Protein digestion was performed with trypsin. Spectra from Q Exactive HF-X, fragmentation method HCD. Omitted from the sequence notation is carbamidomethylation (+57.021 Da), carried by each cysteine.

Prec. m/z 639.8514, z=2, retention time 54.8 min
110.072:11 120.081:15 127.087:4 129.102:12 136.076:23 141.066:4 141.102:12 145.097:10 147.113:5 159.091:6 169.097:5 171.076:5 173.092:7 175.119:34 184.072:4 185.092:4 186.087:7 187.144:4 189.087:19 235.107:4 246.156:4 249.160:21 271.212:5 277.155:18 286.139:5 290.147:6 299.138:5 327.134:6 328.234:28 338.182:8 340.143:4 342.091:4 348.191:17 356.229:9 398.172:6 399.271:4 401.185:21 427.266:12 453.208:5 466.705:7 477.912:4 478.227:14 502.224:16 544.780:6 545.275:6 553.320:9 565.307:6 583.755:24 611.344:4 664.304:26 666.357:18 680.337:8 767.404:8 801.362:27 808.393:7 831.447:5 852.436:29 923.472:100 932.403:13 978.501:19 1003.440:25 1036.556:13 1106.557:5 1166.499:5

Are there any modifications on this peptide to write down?
Yes, this peptide carries a diglycine remnant of ubiquitin on K1.

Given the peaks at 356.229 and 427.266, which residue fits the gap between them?
It works out to 71.037, which fits alanine (A) (residue mass 71.037).

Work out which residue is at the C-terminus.
The residue is arginine (R).

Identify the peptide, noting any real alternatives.
1. K[GG]IAWTQVYR | 0.99

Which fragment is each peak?
immonium Y (136.076); immonium W (159.091); y1 (175.119); a2 (328.234); y2 (338.182); b2 (356.229); a3 (399.271); b3 (427.266); y4 (565.307); y5 (666.357); y6 (852.436); y7 (923.472); y8 (1036.556)
Looks chimeric with: TAQGLQNLYDR [z=2] - b2 (173.092); y2 (290.147); y3 (453.208); y5 (680.337); y6 (808.393); y8 (978.501); y9 (1106.557)